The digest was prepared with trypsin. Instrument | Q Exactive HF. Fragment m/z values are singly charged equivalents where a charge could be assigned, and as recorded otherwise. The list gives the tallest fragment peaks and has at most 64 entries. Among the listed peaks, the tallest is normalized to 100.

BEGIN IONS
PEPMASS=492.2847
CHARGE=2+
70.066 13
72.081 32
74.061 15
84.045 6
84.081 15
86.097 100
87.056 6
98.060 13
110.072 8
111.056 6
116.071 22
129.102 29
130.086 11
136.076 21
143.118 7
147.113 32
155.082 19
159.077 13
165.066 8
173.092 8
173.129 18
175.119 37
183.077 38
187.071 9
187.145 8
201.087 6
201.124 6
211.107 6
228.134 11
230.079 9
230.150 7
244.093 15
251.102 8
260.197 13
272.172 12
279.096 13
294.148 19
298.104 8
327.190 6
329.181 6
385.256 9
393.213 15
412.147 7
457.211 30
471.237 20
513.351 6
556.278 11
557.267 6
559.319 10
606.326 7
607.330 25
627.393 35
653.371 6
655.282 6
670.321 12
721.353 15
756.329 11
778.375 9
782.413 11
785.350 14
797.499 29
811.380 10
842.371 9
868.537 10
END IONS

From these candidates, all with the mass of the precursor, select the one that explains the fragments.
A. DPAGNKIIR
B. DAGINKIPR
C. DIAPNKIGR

Option B. Series b and y, matched ions: 2 for A, 9 for B and 2 for C.

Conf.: 0.99
Ion assignments: P immonium 70.07, K-NH3 immonium 84.08, L/I immonium 86.10, N immonium 87.06, a2 159.08, y1 175.12, b2 187.07, b3 244.09, y2 272.17, y3 385.26, y4 513.35, y5 627.39, y7 797.50, y8 868.54